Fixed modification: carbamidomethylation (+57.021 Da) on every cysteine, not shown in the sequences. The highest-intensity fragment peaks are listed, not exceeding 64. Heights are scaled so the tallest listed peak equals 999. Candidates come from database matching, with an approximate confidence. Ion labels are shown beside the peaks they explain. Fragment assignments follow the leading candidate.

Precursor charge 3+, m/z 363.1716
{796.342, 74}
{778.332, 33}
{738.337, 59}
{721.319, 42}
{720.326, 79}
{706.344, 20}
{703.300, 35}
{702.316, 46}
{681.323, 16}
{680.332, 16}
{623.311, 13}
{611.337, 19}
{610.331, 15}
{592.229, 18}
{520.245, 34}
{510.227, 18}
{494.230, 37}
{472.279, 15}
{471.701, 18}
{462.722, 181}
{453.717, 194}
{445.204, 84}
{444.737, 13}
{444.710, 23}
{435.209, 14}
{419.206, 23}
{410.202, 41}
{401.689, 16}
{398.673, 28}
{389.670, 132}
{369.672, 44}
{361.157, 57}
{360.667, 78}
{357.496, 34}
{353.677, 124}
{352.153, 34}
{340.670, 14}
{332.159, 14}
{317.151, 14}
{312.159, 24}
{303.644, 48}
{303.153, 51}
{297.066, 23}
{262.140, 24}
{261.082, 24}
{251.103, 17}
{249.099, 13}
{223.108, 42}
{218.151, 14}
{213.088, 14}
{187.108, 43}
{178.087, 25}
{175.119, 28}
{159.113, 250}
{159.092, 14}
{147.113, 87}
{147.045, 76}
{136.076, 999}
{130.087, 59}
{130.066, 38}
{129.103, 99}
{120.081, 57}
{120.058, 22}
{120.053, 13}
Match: unknown

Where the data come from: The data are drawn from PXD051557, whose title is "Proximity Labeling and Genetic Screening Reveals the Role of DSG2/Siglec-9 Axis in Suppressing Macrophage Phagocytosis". The biological material was derived from Homo sapiens. Sample details: strain: A375 melanoma cell line; material: cells; extract: streptavidin enrichment of biotinylated proteins. The proteins underwent trypsin digestion. These are HCD spectra acquired on Q Exactive.